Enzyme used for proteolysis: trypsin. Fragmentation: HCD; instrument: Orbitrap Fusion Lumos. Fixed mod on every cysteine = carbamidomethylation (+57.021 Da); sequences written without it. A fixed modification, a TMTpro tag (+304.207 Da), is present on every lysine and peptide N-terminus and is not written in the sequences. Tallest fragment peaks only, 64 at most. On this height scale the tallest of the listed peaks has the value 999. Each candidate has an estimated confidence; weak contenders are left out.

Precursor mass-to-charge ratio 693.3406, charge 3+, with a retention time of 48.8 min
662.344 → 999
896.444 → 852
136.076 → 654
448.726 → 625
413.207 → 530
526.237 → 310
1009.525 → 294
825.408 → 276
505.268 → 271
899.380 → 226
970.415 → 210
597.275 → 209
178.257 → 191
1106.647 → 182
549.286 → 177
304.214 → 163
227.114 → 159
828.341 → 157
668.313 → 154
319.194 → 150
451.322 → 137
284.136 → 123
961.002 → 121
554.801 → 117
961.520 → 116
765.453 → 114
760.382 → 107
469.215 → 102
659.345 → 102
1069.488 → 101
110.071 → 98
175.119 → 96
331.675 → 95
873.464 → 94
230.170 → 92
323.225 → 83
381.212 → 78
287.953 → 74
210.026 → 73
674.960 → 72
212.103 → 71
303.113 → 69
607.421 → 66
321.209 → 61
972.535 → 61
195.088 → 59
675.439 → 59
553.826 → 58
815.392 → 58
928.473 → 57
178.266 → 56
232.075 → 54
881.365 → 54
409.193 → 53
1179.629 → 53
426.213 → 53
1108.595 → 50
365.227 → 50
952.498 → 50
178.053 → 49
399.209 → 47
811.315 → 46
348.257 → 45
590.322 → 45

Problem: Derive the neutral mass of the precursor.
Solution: 2077.000 Da; that is (m/z − 1.00728) times 3.

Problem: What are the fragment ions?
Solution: {"227.114": "y2+ +HA", "284.136": "y3+ +G", "469.215": "y5+ +GQ", "526.237": "y6+ +G", "597.275": "y7+ +A", "668.313": "y8+ +A", "828.341": "y9+ +C", "899.380": "y10+ +A", "970.415": "y11+ +A", "1069.488": "y12+ +V", "662.344": "b4+", "825.408": "b5+ +Y", "896.444": "b6+ +A", "1009.525": "b7+ +L", "1108.595": "b8+ +V", "1179.629": "b9+ +A", "811.315": "y9-NH3+", "195.088": "int GH", "232.075": "int AC", "303.113": "int AAC", "110.071": "imm(H)", "136.076": "imm(Y)"}

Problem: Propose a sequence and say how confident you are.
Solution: {"DGGQYALVAACAAGGQGHA": "99%"}

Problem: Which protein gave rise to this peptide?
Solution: Trifunctional enzyme subunit beta, mitochondrial (Hadhb, Q99JY0), residues 449 to 467.

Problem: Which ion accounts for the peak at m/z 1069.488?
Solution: mz=1069.488; ion=y12+; description=the last 12 residues (VAACAAGGQGHA), charge 1+

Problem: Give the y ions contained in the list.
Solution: y2, y3, y5, y6, y7, y8, y9, y10, y11 and y12.